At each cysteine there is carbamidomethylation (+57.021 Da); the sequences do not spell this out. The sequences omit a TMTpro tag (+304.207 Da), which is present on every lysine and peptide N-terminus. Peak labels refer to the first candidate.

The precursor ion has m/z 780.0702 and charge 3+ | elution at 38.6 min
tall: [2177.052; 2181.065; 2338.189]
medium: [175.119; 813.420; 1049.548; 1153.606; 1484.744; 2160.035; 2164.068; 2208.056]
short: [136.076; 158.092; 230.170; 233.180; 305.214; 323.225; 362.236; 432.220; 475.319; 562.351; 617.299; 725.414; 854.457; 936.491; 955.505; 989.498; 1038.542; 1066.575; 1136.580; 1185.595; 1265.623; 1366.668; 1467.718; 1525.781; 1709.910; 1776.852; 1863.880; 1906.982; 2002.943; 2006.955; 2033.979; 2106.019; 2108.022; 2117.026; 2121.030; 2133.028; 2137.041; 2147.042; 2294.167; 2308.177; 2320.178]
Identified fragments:
175.119  y1 +R
432.220  y4 +AAD
617.299  y6 +GQ
813.420  y8 +PV
1066.575  y10 +PR
1153.606  y11 +S
1484.744  y14 +TTE
1776.852  y16 +YE
1863.880  y17 +S
362.236  b1 +G
475.319  b2 +L
562.351  b3 +S
725.414  b4 +Y
854.457  b5 +E
955.505  b6 +T
1185.595  b8 +TE
1525.781  b11 +SPR
1906.982  b15
2164.068  b18 +AAD
158.092  y1-NH3
1049.548  y10-NH3
1136.580  y11-NH3
1265.623  y12-NH3
1366.668  y13-NH3
1467.718  y14-NH3
1038.542  b7-H2O
2147.042  b18-NH3
2338.189  parent
136.076  immonium Y
305.214  tag ion
Proposed peptides:
- GLSYETTESPRPVGQAADR (confidence 0.99)
Modifications: only the fixed ones | Monoisotopic mass: 2337.1885 Da | Mass error: +0.1 ppm | Explained intensity: 54% | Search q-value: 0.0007 | Organism: Rattus norvegicus | Observed mass: 2337.189 Da | Order not shown by the fragments: T7-E8, P10-R11, P12-V13, G14-Q15, A16-D18

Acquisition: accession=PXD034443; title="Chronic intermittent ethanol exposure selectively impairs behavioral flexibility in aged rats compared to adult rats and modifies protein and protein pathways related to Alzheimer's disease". Material from Rattus norvegicus was analysed. Sample details: material: hippocampus; time: aged (70 weeks old at start); tmt mix: ethanol gavage and water gavage rats; fraction: 17. Protease used: trypsin. The instrument used was Q Exactive HF.